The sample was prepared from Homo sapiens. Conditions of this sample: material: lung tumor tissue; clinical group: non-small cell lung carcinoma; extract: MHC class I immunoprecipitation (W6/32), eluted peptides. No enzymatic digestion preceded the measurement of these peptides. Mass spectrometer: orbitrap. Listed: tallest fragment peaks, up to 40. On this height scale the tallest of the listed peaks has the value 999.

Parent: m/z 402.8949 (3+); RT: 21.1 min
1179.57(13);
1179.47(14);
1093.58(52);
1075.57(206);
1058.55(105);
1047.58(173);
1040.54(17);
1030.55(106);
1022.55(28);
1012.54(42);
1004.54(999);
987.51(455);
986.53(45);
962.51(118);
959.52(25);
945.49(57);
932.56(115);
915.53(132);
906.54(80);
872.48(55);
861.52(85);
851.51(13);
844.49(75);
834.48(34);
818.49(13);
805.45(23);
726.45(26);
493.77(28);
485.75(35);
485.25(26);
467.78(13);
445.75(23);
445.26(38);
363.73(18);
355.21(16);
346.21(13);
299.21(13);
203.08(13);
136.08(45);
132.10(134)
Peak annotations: 1004.54 b7+ | 987.51 b7-NH3+ | 1075.57 b8+ | 1047.58 a8+ | 132.10 y1+ | 1058.55 b8-NH3+ | 872.48 b6-NH3+ | 136.08 immonium Y | 986.53 b7-H2O+ | 445.26 b6++ | 493.77 b7-H2O++ | 726.45 b5+ | 363.73 b5++ | 355.21 b5-NH3++ | 299.21 b4++
Interpretation: RRRKEYDAL
Chance of being right: 99%
Modifications: none
Share of listed intensity explained: 67%
Backbone bonds with an ion: 5 of 8
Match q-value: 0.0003
Protein match: Leucine-rich repeat-containing protein 59 (LRRC59, Q96AG4)
Location: 198-206
Species: Homo sapiens
Order not fixed by the main ion series: R1-K4